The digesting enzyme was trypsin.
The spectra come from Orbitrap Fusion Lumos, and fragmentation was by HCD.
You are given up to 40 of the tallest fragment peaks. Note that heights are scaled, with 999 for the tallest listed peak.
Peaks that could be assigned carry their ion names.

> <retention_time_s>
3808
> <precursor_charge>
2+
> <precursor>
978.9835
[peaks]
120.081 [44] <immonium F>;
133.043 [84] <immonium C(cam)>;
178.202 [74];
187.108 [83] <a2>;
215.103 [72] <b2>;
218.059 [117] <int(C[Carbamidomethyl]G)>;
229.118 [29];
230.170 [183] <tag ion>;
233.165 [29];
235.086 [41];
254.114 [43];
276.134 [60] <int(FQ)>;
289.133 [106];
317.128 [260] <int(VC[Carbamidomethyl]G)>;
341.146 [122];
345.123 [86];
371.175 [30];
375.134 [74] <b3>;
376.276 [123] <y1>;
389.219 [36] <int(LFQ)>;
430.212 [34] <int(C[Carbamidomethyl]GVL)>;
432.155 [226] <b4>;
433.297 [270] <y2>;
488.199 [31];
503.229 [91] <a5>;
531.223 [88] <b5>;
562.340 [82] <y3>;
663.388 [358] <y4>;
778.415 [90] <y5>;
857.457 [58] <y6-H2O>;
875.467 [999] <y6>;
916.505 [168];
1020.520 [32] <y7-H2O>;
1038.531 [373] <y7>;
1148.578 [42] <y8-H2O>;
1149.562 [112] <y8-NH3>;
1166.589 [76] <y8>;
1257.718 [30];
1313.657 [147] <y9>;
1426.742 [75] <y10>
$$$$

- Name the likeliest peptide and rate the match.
  1) DVC[Carbamidomethyl]GVLFQYPDTEGK[TMT6plex]	confident, 99%

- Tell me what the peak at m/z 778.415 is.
  The peak at m/z 778.415 is y5: the last 5 residues (DTEGK), charge 1+.